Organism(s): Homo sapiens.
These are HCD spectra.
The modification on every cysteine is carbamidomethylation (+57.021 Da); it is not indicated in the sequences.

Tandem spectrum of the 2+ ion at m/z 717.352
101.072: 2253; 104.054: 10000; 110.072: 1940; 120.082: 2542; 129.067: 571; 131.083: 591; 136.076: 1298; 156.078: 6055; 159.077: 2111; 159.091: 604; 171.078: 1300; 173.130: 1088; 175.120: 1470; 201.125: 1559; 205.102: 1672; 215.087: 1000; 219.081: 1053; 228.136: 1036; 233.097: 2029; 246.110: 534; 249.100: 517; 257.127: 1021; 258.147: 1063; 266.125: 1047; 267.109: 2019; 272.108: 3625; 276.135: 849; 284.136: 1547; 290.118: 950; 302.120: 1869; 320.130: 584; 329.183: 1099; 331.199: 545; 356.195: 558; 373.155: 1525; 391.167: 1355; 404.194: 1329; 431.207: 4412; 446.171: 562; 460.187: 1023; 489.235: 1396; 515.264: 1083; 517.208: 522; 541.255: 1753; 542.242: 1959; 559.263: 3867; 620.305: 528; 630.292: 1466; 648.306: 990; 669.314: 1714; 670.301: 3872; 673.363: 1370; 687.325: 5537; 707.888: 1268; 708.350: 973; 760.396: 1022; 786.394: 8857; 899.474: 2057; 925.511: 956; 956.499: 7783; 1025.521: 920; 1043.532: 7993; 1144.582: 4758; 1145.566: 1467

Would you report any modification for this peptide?
No reportable modification.

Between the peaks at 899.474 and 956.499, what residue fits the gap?
Delta = 57.025; match: glycine (G) (residue mass 57.021).

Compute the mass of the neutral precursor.
Take the m/z, subtract 1.00728, multiply what remains by 2, and you get 1432.689 Da.

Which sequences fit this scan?
ASMTSGLVQQFQH
ID confidence: high

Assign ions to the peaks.
104.054 M immonium
786.394 y6
1043.532 y9
956.499 y8
156.078 y1
687.325 y5
1144.582 y10
431.207 y3
670.301 y5-NH3
559.263 y4
272.108 b3-H2O
120.082 F immonium
101.072 Q immonium
159.077 b2
899.474 y7
233.097 int. MT
267.109 y2-NH3
542.242 y4-NH3
110.072 H immonium
302.120 int. SMT-H2O
541.255 y4-H2O
205.102 int. MT-CO
284.136 y2
373.155 b4-H2O
630.292 b7-H2O
391.167 b4
404.194 int. QQF
258.147 int. SGL
219.081 int. SM
266.125 y2-H2O
228.136 int. VQ
460.187 b5-H2O
257.127 int. QQ
215.087 int. MT-H2O
648.306 b7
708.350 precursor-H2O²⁺
290.118 b3
1025.521 y9-H2O
276.135 int. QF
131.083 a2
320.130 int. SMT
356.195 int. VQQ
246.110 int. TSG
517.208 b6-H2O

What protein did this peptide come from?
Dolichyl pyrophosphate Glc1Man9GlcNAc2 alpha-1,3-glucosyltransferase (ALG8, Q9BVK2), residues 314 to 326.

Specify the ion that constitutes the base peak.
mz=104.054; ion=M immonium; description=the immonium ion of methionine